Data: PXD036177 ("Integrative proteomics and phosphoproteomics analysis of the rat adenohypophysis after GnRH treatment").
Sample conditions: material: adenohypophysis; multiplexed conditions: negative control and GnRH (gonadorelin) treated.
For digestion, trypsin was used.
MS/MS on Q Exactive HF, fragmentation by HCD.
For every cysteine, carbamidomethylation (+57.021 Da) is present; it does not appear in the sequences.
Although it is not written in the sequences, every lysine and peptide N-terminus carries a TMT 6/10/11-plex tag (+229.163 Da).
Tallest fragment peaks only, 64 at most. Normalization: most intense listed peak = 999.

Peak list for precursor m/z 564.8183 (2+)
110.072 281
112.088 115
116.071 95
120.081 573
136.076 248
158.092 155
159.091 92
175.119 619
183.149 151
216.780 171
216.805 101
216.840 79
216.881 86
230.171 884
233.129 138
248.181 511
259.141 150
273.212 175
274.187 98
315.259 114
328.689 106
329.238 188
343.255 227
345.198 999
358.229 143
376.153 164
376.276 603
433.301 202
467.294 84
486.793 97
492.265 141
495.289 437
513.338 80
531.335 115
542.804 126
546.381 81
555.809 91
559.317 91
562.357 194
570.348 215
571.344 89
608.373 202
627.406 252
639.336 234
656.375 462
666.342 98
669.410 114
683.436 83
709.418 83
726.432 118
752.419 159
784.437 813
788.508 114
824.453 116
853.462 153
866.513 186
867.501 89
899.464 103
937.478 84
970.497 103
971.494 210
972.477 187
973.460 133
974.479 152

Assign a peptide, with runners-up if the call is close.
N[Deamidated]FFLTTR
Confidence in the match: 0.99

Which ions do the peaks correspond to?
R-NH3 immonium = 112.09 | F immonium = 120.08 | y1-NH3 = 158.09 | y1 = 175.12 | tag ion = 230.17 | y2-NH3 = 259.14 | b1 = 345.20 | b2 = 492.27 | prec-H2O^2+ = 555.81 | b3 = 639.34 | b4 = 752.42 | y6 = 784.44 | b5 = 853.46 | b6-NH3 = 937.48

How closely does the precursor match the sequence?
Referenced to the computed m/z of 564.8162, the error is +3.8 ppm.

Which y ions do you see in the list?
y1 and y6.

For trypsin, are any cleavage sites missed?
There are none.